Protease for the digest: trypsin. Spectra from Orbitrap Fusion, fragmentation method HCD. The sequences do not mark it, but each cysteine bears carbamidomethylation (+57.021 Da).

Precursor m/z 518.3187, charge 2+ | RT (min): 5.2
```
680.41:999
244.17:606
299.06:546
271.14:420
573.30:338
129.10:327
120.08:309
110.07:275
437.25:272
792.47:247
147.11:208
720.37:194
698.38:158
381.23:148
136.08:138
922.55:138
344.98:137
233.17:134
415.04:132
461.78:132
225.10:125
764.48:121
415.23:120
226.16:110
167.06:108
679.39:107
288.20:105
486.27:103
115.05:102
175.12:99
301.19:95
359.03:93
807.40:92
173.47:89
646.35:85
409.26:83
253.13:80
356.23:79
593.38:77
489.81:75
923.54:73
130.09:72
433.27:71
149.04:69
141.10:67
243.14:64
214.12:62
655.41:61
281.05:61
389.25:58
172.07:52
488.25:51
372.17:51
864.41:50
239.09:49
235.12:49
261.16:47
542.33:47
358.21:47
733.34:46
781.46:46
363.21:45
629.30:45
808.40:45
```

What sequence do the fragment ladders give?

The uncharged mass of the precursor at m/z 518.3187 (2+) is 1034.623 Da.

y ladder from the C-terminus, baseline water + proton = 19.018:
y1 147.11: +128.09 = K
y2 244.17: +97.06 = P
y3 381.23: +137.06 = H
y5 593.38: +212.15 = possibly L/I + V
y6 680.41: +87.03 = S
y? 922.55: +242.14 = possibly E + L/I, or K + N
The whole peptide (MH+) lies 113.08 above the last y ion, matching L/I

b ladder as read from the N-terminus, with a proton (1.007) as the base:
b? 356.23: +355.22 = a stretch of undetermined residues
b? 655.41: +299.18 = possibly L/I + W
b? 792.47: +137.06 = H
Step from the last b ion to MH+ less water: 225.15 = possibly K + P

That gives L{242.14}S{212.15}HPK; these steps do not settle the rest. L stands for leucine or isoleucine, which have the same mass.

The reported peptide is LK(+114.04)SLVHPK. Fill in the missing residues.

Gap 242.14 -> K(+114.04) (242.138)
Gap 212.15 -> LV (212.152)
Calculated mass 1034.624 Da; observed 1034.623 Da.

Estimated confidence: 99%
Assigned peaks:
| m/z | ion |
|---|---|
| 110.07 | H immonium |
| 129.10 | y1-H2O |
| 130.09 | y1-NH3 |
| 147.11 | y1 |
| 226.16 | y2-H2O |
| 244.17 | y2 |
| 356.23 | b2 |
| 363.21 | y3-H2O |
| 381.23 | y3 |
| 437.25 | int. SLVH |
| 461.78 | y7++ |
| 542.33 | int. K(+114.04)SLV |
| 593.38 | y5 |
| 655.41 | b5 |
| 680.41 | y6 |
| 792.47 | b6 |
| 922.55 | y7 |